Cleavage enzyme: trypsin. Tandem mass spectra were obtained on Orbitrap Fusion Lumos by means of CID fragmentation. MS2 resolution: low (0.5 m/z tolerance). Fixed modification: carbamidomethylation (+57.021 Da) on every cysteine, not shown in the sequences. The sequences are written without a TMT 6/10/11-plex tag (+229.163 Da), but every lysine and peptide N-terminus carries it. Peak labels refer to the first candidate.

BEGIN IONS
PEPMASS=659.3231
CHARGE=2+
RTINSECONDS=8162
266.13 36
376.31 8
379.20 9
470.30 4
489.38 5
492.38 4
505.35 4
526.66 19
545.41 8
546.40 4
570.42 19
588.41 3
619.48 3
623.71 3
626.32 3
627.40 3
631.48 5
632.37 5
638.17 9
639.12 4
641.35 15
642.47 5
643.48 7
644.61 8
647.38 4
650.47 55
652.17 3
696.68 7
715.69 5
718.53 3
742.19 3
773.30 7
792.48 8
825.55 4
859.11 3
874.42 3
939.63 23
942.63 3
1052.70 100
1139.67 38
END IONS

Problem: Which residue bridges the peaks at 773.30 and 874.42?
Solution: Here the gap is 101.12, a match for threonine (T) with its residue mass of 101.05.

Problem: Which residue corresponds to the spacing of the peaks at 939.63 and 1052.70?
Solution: The gap is 113.07, which matches leucine or isoleucine (L/I), residue mass 113.08.

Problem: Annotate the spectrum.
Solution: y2 at 266.13; y3 at 379.20; y6 at 773.30; y7 at 874.42; b3 at 545.41; b5 at 792.48; b6 at 939.63; b7 at 1052.70; b8 at 1139.67; precursor-H2O 2+ at 650.47

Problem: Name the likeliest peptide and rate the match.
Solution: {"TLTSCFLSC": 0.99}

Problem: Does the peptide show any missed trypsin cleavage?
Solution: No, none.

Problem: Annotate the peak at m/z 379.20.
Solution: m/z 379.20 is identified as y3, representing the last 3 residues (LSC), charge 1+.

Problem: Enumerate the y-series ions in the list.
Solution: y2, y3, y6 and y7.